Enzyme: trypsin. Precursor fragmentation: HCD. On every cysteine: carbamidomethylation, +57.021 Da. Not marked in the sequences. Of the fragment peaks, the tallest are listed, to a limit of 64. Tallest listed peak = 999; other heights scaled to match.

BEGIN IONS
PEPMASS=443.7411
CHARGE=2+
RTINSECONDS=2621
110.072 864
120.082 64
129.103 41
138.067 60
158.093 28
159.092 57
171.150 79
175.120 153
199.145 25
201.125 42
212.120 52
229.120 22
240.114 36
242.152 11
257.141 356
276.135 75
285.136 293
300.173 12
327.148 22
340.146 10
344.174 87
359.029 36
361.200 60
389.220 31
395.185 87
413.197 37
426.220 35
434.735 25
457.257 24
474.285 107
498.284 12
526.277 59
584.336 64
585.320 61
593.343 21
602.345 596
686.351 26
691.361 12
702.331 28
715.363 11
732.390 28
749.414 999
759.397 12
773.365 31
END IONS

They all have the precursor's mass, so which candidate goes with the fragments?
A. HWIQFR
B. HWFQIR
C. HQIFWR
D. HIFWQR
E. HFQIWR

The peptide is HFQIWR (E). How many b and y ions match? 2 for A, 2 for B, 4 for C, 2 for D and 8 for E.

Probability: 0.99
Peak labels: y5 = 749.414 | immonium H = 110.072 | y4 = 602.345 | a2 = 257.141 | b2 = 285.136 | y1 = 175.120 | y3 = 474.285 | y2-NH3 = 344.174 | b3-H2O = 395.185 | int. FQ = 276.135 | y4-H2O = 584.336 | immonium F = 120.082 | y4-NH3 = 585.320 | y2 = 361.200 | b4 = 526.277 | immonium W = 159.092 | b3 = 413.197 | int. FQI = 389.220 | y5-NH3 = 732.390 | y1-NH3 = 158.093 | parent-H2O++ = 434.735 | y3-NH3 = 457.257 | a4 = 498.284 | int. IW = 300.173 | int. QI = 242.152